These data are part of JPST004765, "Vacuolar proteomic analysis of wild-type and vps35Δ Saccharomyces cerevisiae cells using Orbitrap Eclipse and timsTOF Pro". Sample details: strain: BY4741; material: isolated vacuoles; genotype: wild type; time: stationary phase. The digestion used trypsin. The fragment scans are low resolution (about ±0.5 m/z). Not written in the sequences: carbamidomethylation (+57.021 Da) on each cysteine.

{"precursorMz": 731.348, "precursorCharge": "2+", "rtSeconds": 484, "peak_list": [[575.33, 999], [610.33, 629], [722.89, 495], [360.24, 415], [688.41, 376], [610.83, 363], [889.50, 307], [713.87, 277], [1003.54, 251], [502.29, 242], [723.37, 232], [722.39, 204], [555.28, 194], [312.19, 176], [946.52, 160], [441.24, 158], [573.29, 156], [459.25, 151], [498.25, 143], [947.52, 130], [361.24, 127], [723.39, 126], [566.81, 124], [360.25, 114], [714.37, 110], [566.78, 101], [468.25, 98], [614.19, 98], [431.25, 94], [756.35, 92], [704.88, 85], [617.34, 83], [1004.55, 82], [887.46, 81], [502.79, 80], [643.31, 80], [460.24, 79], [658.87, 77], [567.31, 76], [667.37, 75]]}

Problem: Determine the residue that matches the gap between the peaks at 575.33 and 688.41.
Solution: Gap of 113.08 observed, consistent with residue mass 113.08 for leucine or isoleucine (L/I).

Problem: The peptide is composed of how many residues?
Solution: Residues: 14.

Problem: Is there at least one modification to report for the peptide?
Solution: The answer is no.

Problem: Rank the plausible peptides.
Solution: EISEGGSNLSQGQR
How sure: almost certain
Competing matches: none close

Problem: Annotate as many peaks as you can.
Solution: 312.19 -> b3-H2O, 360.24 -> y3, 431.25 -> a4, 441.24 -> b4-H2O, 459.25 -> b4, 498.25 -> b5-H2O, 502.29 -> y10^2+, 555.28 -> b6-H2O, 566.81 -> y11^2+, 573.29 -> b6, 575.33 -> y5, 610.33 -> y12^2+, 688.41 -> y6, 722.39 -> precursor-H2O^2+, 756.35 -> b8-H2O, 887.46 -> b9, 889.50 -> y8, 946.52 -> y9, 1003.54 -> y10, 1004.55 -> y10 isotope

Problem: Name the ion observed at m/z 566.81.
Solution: At m/z 566.81 the ion is y11^2+, which denotes the last 11 residues (EGGSNLSQGQR), charge 2+.

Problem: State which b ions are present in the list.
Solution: b4, b6 and b9.